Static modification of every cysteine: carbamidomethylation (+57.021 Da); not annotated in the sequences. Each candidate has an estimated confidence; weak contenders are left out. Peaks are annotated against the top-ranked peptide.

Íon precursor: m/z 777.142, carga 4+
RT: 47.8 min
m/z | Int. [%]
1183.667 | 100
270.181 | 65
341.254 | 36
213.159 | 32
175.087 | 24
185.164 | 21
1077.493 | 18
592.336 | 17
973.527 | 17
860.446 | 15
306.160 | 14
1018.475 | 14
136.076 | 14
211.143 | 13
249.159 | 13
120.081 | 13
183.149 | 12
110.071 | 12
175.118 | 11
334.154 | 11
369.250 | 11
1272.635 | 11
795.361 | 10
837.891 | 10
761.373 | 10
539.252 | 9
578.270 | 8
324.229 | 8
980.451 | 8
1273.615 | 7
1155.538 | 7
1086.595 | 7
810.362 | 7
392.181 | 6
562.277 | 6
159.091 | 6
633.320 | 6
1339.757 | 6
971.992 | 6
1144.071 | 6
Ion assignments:
y1 +R: 175.118
y16^2: 971.992
y19^2 +DTQ: 1144.071
y22^2 +SGI: 1272.635
b3 +IYD: 392.181
b5 +AV: 562.277
a2: 249.159
imm. H: 110.071
imm. Y: 136.076
Call: IYDAVSGIDTQIIYHKDESENLLNQAR
Confidence: low, 60%
Alternatives: -
Further peaks fit a co-eluting peptide: VLGVPIIVQASQAEK (2+), giving b2 213.159, b3 270.181, b4 369.250, y6 633.320, y7 761.373, y8 860.446, y9 973.527, y11 1183.667, y13 1339.757

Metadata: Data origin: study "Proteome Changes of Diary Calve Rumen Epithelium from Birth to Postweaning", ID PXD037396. Species sampled: Bos taurus. Recorded for this sample: strain: Holstein; material: rumen epithelium. Peptides were produced with trypsin as the protease. Recorded with HCD fragmentation (instrument: Q Exactive HF).